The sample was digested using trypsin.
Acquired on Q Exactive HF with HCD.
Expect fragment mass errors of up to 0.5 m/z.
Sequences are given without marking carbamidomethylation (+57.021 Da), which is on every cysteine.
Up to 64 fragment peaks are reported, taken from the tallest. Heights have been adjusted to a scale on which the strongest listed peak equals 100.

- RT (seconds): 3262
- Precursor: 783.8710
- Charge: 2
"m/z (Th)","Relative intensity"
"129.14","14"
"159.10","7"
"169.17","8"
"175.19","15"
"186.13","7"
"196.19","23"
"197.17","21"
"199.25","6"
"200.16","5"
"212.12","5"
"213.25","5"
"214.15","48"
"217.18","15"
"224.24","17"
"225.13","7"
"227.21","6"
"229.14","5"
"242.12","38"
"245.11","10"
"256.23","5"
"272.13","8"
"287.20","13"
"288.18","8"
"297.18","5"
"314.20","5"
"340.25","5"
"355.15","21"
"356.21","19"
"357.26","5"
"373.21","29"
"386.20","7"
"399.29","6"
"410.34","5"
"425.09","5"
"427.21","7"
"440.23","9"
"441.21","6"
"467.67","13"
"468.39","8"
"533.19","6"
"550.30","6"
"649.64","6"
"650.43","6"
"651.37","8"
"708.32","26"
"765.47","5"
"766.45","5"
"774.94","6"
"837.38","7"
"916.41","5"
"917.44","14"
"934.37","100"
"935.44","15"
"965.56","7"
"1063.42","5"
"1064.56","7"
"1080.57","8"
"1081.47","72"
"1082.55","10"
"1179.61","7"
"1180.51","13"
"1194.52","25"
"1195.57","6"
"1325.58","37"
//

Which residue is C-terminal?
Arginine, symbol R.

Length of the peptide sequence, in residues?
It has 13 residues.

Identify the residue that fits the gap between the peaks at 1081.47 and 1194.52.
Peak-to-peak difference 113.05; matches leucine or isoleucine (L/I), residue mass 113.08.

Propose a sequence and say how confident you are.
QIMIFPEGTCTNR
Probability: 0.99

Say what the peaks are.
175.19 = y1; 214.15 = a2; 224.24 = b2-H2O; 242.12 = b2; 272.13 = y2-NH3; 355.15 = b3-H2O; 373.21 = b3; 467.67 = y8²⁺; 533.19 = y4-NH3; 550.30 = y4; 651.37 = y5; 708.32 = y6; 774.94 = precursor-H2O²⁺; 837.38 = y7; 917.44 = y8-NH3; 934.37 = y8; 935.44 = y8 M+1; 1063.42 = y9-H2O; 1081.47 = y9; 1082.55 = y9 M+1; 1194.52 = y10; 1195.57 = y10 M+1; 1325.58 = y11

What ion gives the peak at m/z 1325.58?
m/z 1325.58 = y11; the last 11 residues (MIFPEGTCTNR), charge 1+.

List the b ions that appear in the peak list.
b2 and b3.

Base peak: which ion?
The peak at m/z 934.37 is y8: the last 8 residues (PEGTCTNR), charge 1+.

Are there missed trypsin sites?
Zero.